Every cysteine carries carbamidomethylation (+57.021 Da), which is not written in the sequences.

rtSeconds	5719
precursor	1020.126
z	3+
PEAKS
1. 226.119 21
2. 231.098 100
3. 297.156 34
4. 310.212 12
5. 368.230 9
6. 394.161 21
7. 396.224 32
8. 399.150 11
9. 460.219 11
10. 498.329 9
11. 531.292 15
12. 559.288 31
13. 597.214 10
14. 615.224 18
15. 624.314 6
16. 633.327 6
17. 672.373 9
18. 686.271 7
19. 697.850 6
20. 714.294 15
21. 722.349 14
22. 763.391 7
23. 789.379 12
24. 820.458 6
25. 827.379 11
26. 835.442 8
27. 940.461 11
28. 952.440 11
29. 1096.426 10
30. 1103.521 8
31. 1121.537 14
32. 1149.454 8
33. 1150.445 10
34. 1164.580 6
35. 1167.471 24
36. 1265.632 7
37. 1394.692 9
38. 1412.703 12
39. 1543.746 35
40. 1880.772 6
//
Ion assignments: 231.098: y2, 297.156: QAP internal, 396.224: PQAV internal, 559.288: PQAVY internal, 1167.471: b11, 394.161: y3, 226.119: APG internal, 615.224: PGEDSE internal, 789.379: y7, 952.440: y8, 460.219: YPQA internal, 399.150: PGED internal, 1150.445: b11-17, 1096.426: b10, 1149.454: b11-18, 1880.772: b18
Candidates: {"WNYDGSSTGQAPGEDSEVIIYPQAVYPD": "very likely"}
Formula: C136H192N32O49 | Bonds covered: 7 of 27 | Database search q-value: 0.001 | From protein: Glutamine synthetase (Esi_0188_0004, D7FPA6) | Position in protein: 65-92 | Taxon: Ectocarpus siliculosus | Precursor neutral mass: 3057.356 Da | Specificity: one end was not made by the enzyme | Order not shown by the fragments: W1-Q10, P12-V18, P22-V25, P27-D28

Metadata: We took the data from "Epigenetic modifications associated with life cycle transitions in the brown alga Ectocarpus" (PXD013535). Taxonomy: Ectocarpus siliculosus. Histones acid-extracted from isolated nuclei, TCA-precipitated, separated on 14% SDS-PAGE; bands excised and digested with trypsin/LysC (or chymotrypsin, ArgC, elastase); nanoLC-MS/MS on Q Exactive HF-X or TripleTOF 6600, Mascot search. The enzyme used for digestion was trypsin. Instrument: Q Exactive HF-X, HCD.